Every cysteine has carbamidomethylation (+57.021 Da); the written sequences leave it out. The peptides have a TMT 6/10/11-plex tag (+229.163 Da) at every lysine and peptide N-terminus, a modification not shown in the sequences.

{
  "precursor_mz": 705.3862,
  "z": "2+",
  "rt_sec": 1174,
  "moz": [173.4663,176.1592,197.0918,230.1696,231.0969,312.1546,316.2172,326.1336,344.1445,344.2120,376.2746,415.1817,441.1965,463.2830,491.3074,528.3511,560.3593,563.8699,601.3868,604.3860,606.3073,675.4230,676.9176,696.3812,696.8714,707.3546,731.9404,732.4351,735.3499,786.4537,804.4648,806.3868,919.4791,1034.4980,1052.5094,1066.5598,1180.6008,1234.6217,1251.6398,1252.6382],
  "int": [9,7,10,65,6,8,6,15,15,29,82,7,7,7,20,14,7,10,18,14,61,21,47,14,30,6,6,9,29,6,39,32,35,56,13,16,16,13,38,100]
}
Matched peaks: 376.2746 -> y1 +K, 604.3860 -> y3 +ID, 675.4230 -> y4 +A, 804.4648 -> y5 +E, 1066.5598 -> y7 +FD, 344.2120 -> b1 +N, 606.3073 -> b3 +FD, 735.3499 -> b4 +E, 806.3868 -> b5 +A, 919.4791 -> b6 +I, 1034.4980 -> b7 +D, 786.4537 -> y5-H2O, 316.2172 -> a1, 463.2830 -> a2, 707.3546 -> a4, 696.3812 -> p-H2O++, 696.8714 -> p-NH3++, 230.1696 -> intact tag
Likeliest peptide: NFDEAIDK (confidence 99%)
Formula: C57[13C]8H102N12[15N]2O20
Bonds covered: 6 of 7
Protein's organism: Chaetomium thermophilum
Order not fixed by the main ion series: F2-D3

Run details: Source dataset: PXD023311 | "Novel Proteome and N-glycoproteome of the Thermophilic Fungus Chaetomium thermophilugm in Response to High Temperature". The specimen is from Thermochaetoides thermophila. Digestion: trypsin. Instrument: Q Exactive Plus (fragmentation by HCD).